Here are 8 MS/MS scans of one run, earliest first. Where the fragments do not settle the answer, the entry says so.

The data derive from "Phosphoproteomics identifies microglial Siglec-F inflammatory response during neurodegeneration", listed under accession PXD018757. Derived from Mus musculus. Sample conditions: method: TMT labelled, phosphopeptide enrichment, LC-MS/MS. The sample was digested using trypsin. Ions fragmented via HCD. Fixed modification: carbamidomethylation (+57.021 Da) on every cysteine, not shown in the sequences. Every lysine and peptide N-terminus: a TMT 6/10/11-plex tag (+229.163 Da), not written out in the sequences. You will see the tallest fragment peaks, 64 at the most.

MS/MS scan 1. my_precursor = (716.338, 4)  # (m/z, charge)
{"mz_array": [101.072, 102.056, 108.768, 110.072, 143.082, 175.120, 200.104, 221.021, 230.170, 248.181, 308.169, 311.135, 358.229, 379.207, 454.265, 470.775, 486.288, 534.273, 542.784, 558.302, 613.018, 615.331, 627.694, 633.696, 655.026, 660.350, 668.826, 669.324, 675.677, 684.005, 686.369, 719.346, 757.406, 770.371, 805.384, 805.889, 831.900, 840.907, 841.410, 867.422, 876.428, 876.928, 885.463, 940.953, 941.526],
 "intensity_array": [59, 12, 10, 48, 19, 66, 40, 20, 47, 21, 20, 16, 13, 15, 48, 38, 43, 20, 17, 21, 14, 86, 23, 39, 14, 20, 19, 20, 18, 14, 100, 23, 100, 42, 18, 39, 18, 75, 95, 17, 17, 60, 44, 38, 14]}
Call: QQEAAQQAAATTAS[Phospho]EHSREPSAAGR (medium, 75%); or QQEAAQQAAATT[Phospho]ASEHSREPSAAGR (very low, 10%); or QQEAAQQAAATTASEHS[Phospho]REPSAAGR (very low, 10%)
Same sequence; the site is what is uncertain.
Peak assignments, taking the likeliest candidate:
* 101.07 = imm Q
* 102.06 = imm E
* 110.07 = imm H
* 143.08 = internal-AA
* 175.12 = y1
* 200.10 = internal-AQ
* 230.17 = intact tag
* 358.23 = b1
* 486.29 = b2
* 534.27 = y10^2
* 558.30 = y6
* 615.33 = b3
* 668.83 = y13-98^2
* 669.32 = y13-98^2 isotope
* 686.37 = b4
* 719.35 = y14-98^2
* 757.41 = b5
* 805.38 = y16-98^2
* 840.91 = y17-98^2
* 841.41 = y17-98^2 isotope
* 876.43 = y18-98^2
* 885.46 = b6

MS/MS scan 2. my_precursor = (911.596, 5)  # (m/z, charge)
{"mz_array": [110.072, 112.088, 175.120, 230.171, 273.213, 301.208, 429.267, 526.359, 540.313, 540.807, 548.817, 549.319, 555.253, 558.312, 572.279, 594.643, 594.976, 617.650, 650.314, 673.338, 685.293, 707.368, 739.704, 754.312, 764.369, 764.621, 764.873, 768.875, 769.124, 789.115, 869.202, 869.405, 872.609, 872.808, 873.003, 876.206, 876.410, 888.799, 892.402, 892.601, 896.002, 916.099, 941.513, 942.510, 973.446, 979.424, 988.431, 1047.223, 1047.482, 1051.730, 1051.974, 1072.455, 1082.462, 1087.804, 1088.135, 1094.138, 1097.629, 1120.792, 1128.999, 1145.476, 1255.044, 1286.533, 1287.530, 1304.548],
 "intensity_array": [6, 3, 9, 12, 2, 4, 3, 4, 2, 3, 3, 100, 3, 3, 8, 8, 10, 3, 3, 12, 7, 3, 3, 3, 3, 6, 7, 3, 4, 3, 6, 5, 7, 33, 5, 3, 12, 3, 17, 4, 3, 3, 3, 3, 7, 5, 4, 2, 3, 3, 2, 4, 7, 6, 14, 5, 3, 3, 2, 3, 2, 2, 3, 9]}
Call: AQEDGQDSEDGPRGGS[Phospho]SEELHDS[Phospho]PRDNSDPAKPGNER (very low, 30%); or AQEDGQDSEDGPRGGSS[Phospho]EELHDS[Phospho]PRDNSDPAKPGNER (very low, 30%); or AQEDGQDSEDGPRGGSSEELHDS[Phospho]PRDNS[Phospho]DPAKPGNER (very low, 15%); or AQEDGQDSEDGPRGGS[Phospho]S[Phospho]EELHDSPRDNSDPAKPGNER (very low, 5%)
Same sequence; the site is what is uncertain.
Peak assignments, taking the likeliest candidate:
* 110.07 = imm H
* 112.09 = imm R-17
* 175.12 = y1
* 230.17 = intact tag
* 273.21 = a1
* 301.21 = b1
* 429.27 = b2
* 526.36 = internal-PAK
* 540.31 = y8-18^2
* 540.81 = y8-17^2
* 549.32 = y8^2
* 555.25 = y5-17
* 558.31 = b3
* 572.28 = y5
* 594.64 = y14^3
* 594.98 = y14^3 isotope
* 650.31 = y15^3
* 673.34 = b4
* 685.29 = internal-PRDNSD
* 707.37 = y11^2
* 973.45 = b7
* 1097.63 = y8
* 1286.53 = b10-18
* 1287.53 = b10-17
* 1304.55 = b10

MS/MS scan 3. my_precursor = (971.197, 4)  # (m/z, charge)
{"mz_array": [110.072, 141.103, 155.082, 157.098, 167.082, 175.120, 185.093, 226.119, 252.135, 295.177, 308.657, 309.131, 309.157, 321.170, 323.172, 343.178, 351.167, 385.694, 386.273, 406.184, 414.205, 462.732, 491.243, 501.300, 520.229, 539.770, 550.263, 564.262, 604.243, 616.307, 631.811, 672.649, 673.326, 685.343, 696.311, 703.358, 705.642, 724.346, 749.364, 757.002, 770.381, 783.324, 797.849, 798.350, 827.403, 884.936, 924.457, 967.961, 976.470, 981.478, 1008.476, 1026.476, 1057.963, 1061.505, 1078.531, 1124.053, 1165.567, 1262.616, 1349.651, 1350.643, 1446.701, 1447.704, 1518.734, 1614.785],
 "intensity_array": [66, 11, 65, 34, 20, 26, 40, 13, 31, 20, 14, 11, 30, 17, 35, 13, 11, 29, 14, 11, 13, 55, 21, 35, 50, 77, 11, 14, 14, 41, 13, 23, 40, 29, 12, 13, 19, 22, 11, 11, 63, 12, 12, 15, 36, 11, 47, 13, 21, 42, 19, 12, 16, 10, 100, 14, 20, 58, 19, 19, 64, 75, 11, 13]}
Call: RDS[Phospho]DM[Oxidation]ASHIQQPGGHGNPGPAPSPSPGPGPGPGASER (medium, 65%); or RDSDM[Oxidation]AS[Phospho]HIQQPGGHGNPGPAPSPSPGPGPGPGASER (very low, 30%)
Same sequence; the site is what is uncertain.
Peak assignments, taking the likeliest candidate:
* 110.07 = imm H
* 155.08 = internal-PG
* 157.10 = internal-PS-28
* 167.08 = internal-PS-18
* 175.12 = y1
* 185.09 = internal-PS
* 226.12 = internal-QP
* 252.14 = internal-PGP
* 308.66 = y6^2
* 309.13 = internal-HGN
* 309.16 = internal-PGPG
* 323.17 = internal-PGPA
* 343.18 = b4-98^2
* 385.69 = y8^2
* 386.27 = b1
* 406.18 = internal-HGNP
* 414.21 = y9^2
* 462.73 = y10^2
* 491.24 = y11^2
* 501.30 = b2
* 520.23 = internal-PGGHGN
* 539.77 = y12^2
* 564.26 = b8-98^2
* 604.24 = b8-18^2
* 616.31 = y6
* 631.81 = y14^2
* 673.33 = y7
* 685.34 = b4-98
* 770.38 = y8
* 783.32 = b4
* 797.85 = b11^2
* 798.35 = b11^2 isotope
* 827.40 = y9
* 884.94 = y20^2
* 924.46 = y10
* 981.48 = y11
* 1008.48 = b17-98^2
* 1061.51 = y12-17
* 1078.53 = y12
* 1165.57 = y13
* 1262.62 = y14
* 1349.65 = y15
* 1350.64 = y15 isotope
* 1446.70 = y16
* 1447.70 = y16 isotope
* 1614.79 = y18

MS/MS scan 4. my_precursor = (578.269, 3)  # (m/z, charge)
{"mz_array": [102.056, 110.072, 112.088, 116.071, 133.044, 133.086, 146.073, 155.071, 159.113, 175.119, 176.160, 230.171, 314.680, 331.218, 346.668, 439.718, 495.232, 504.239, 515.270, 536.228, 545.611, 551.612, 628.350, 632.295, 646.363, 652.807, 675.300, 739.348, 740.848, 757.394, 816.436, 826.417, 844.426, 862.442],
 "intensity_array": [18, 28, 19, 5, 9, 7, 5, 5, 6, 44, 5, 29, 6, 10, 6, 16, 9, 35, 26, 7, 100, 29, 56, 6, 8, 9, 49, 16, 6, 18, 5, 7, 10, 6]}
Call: TLS[Phospho]DESVCSNRR (medium, 65%); or T[Phospho]LSDESVCSNRR (very low, 35%)
Same sequence; the site is what is uncertain.
Peak assignments, taking the likeliest candidate:
* 102.06 = imm E
* 112.09 = imm R-17
* 133.04 = imm C(cam)
* 175.12 = y1
* 230.17 = intact tag
* 331.22 = b1
* 346.67 = y5^2
* 439.72 = y7^2
* 495.23 = y8-18^2
* 504.24 = y8^2
* 515.27 = y4-17
* 545.61 = precursor-98^3
* 628.35 = b4-98
* 652.81 = y11-98^2
* 675.30 = y5-17
* 757.39 = b5-98
* 844.43 = b6-98

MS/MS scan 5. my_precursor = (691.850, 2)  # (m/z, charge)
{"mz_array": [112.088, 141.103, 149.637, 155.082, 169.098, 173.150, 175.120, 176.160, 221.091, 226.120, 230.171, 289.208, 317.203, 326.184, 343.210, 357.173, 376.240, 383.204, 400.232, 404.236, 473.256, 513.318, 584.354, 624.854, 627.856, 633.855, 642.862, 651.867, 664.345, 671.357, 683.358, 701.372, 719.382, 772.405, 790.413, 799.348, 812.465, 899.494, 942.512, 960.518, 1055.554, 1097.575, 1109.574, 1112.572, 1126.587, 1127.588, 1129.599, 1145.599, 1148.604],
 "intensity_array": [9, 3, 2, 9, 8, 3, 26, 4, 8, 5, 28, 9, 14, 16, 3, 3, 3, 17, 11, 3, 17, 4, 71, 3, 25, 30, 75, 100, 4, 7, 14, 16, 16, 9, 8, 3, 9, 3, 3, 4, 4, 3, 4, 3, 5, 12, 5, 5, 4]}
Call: SSS[Phospho]LDALGPAR (fairly high, 85%); or SS[Phospho]SLDALGPAR (very low, 10%)
Same sequence; the site is what is uncertain.
Peak assignments, taking the likeliest candidate:
* 112.09 = imm R-17
* 141.10 = internal-PA-28
* 155.08 = internal-GP
* 169.10 = internal-PA
* 175.12 = y1
* 226.12 = internal-GPA
* 230.17 = intact tag
* 289.21 = a1
* 317.20 = b1
* 326.18 = y3-17
* 343.21 = y3
* 376.24 = a2
* 383.20 = y4-17
* 400.23 = y4
* 404.24 = b2
* 473.26 = b3-98
* 513.32 = y5
* 584.35 = y6
* 642.86 = precursor-98^2
* 701.37 = b5-98
* 772.41 = b6-98
* 799.35 = b5
* 812.47 = y8
* 942.51 = b8-98

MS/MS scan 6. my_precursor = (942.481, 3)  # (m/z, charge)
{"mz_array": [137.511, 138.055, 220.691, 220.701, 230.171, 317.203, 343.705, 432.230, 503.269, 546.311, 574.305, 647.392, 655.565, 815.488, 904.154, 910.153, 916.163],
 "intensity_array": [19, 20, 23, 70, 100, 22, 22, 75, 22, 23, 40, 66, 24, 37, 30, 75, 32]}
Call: SDAAPAAS[Phospho]DSKPSSAEPAPSSK (very low, 25%); or SDAAPAASDSKPSS[Phospho]AEPAPSSK (very low, 25%); or SDAAPAASDSKPS[Phospho]SAEPAPSSK (very low, 20%); or SDAAPAASDS[Phospho]KPSSAEPAPSSK (very low, 20%)
Same sequence; the site is what is uncertain.
Peak assignments, taking the likeliest candidate:
* 230.17 = intact tag
* 317.20 = b1
* 432.23 = b2
* 503.27 = b3
* 546.31 = a4
* 574.31 = b4
* 647.39 = y4
* 815.49 = y6

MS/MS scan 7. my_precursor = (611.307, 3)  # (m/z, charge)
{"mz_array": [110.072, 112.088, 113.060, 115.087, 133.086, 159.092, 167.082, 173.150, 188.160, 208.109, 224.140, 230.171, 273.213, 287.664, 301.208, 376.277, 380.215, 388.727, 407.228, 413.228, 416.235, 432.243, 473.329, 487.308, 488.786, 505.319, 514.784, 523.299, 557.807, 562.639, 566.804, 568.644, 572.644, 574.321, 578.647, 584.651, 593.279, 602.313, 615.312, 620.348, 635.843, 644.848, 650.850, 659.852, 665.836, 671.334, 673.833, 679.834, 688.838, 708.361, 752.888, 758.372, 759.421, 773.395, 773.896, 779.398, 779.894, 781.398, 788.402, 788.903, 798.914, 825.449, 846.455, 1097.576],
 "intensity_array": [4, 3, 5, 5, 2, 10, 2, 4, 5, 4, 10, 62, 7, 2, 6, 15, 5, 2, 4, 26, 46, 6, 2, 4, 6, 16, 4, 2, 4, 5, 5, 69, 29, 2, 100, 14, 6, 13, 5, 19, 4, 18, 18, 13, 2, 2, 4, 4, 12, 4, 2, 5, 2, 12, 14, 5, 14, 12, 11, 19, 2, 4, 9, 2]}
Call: ADWSS[Phospho]LSRDEK (fairly high, 85%); or ADWS[Phospho]SLSRDEK (very low, 15%)
Same sequence; the site is what is uncertain.
Peak assignments, taking the likeliest candidate:
* 112.09 = imm R-17
* 159.09 = imm W
* 230.17 = intact tag
* 273.21 = a1
* 301.21 = b1
* 376.28 = y1
* 380.22 = y4-17^2
* 388.73 = y4^2
* 416.24 = b2
* 432.24 = y5^2
* 487.31 = y2-18
* 488.79 = y6^2
* 505.32 = y2
* 523.30 = y7-98^2
* 574.32 = a3
* 578.65 = precursor-98^3
* 602.31 = b3
* 615.31 = b9-98^2
* 620.35 = y3
* 659.85 = y9-98^2
* 671.33 = b4-18
* 679.83 = b10-98^2
* 758.37 = b5-98
* 759.42 = y4-17
* 846.46 = y5-17

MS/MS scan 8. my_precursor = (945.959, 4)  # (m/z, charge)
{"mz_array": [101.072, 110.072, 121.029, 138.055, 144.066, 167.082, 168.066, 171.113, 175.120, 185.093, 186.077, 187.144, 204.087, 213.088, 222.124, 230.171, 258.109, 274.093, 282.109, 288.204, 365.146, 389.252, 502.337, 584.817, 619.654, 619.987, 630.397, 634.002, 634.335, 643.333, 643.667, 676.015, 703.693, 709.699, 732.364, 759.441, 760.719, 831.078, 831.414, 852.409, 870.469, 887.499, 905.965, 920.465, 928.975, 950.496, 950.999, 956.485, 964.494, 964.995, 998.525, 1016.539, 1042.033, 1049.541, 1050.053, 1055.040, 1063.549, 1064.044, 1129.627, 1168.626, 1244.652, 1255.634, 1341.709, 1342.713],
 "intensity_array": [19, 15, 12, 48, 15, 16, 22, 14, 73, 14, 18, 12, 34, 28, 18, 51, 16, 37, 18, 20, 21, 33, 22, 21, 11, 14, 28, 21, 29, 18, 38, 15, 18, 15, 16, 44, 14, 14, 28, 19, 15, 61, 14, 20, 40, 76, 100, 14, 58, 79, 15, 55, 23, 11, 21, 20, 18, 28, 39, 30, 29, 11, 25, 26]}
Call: SKYSEDSRETTGGAPTM[Oxidation]S[Phospho]PDLEQEQLTIR (fairly high, 95%)
Peak assignments:
* 101.07 = imm Q
* 175.12 = y1
* 230.17 = intact tag
* 288.20 = y2
* 389.25 = y3
* 502.34 = y4
* 584.82 = b6^2
* 619.65 = b13^3
* 619.99 = b13^3 isotope
* 630.40 = y5
* 643.33 = b14^3
* 643.67 = b14^3 isotope
* 759.44 = y6
* 870.47 = y7-17
* 887.50 = y7
* 920.47 = b13-17^2
* 928.98 = b13^2
* 964.49 = b14^2
* 965.00 = b14^2 isotope
* 998.53 = y8-18
* 1016.54 = y8
* 1055.04 = b16-17^2
* 1063.55 = b16^2
* 1064.04 = b16^2 isotope
* 1129.63 = y9
* 1168.63 = b6
* 1244.65 = y10
* 1341.71 = y11
* 1342.71 = y11 isotope